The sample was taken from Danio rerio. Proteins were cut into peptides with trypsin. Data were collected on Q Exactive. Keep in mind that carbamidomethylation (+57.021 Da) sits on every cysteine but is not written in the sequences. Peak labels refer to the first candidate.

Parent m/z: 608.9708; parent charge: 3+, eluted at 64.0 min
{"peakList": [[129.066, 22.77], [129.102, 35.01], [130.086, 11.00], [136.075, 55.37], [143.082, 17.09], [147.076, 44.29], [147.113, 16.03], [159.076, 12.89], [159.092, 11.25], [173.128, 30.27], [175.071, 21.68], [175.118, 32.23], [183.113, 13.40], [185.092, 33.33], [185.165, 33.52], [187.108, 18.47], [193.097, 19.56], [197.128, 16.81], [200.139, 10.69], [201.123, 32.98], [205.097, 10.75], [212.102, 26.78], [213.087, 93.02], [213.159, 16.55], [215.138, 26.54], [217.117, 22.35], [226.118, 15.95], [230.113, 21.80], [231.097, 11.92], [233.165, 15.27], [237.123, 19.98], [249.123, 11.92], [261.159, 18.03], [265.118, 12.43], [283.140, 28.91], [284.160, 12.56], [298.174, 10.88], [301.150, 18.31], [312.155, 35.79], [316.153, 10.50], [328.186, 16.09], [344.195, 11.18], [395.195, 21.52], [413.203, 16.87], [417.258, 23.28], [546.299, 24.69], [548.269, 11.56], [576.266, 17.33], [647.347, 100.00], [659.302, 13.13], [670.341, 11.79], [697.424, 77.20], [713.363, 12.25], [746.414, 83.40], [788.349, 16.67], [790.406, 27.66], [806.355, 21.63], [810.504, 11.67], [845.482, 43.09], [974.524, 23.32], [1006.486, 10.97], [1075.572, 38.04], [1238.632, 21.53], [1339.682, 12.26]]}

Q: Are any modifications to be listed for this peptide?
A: No, none.

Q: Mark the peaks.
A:
y1 +R 175.12
y3 +NK 417.26
y4 +E 546.30
y5 +T 647.35
y6 +V 746.41
y7 +V 845.48
y8 +E 974.52
y9 +T 1075.57
y10 +Y 1238.63
y11 +T 1339.68
y11++ 670.34
b2 +SS 175.07
a2 147.08
int PDV 312.16
int EVV 328.19
int PDVT 413.20
int PDVTY 576.27
Imm-Y 136.08

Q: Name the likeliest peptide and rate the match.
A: SSPDVTYTEVVTENKR 99%

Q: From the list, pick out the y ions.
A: y1, y3, y4, y5, y6, y7, y8, y9, y10 and y11.

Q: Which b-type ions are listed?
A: b2.